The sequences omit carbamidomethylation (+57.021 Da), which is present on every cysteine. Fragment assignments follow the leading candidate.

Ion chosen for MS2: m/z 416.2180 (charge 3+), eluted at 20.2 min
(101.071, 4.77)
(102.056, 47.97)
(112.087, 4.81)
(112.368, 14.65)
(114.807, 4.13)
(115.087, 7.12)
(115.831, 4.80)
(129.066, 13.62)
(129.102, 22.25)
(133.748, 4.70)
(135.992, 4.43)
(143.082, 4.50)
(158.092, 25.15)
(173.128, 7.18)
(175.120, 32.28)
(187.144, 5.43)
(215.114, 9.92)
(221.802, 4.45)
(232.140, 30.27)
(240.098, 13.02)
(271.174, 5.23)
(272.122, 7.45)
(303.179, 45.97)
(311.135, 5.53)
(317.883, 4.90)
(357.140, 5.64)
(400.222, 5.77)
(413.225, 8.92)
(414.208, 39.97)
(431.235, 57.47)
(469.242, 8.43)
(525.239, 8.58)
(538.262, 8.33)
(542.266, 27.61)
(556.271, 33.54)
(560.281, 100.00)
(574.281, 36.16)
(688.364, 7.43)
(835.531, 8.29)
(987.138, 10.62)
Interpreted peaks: 175.120 (y1+) | 232.140 (y2+) | 303.179 (y3+) | 431.235 (y4+) | 560.281 (y5+) | 271.174 (b3+) | 400.222 (b4+) | 574.281 (b6+) | 158.092 (y1-NH3+) | 215.114 (y2-NH3+) | 413.225 (y4-H2O+) | 414.208 (y4-NH3+) | 542.266 (y5-H2O+) | 469.242 (b5-H2O+) | 556.271 (b6-H2O+) | 115.087 (internal-AA-CO) | 129.066 (internal-AG) | 143.082 (internal-AA) | 101.071 (immonium Q) | 102.056 (immonium E) | 112.087 (immonium R-NH3)
Leading candidate: KAAESSIEQAGR - very strong
Modifications: none
Chemical formula: C50H87N17O20
Bonds covered: 8 of 11
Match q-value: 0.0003
Measured neutral mass: 1245.632 Da

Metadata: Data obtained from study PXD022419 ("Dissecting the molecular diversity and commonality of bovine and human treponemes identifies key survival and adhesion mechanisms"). Sample conditions: organism: Treponema pedis; material: cell pellet. The peptides result from digestion with trypsin. Analysis was carried out on Q Exactive.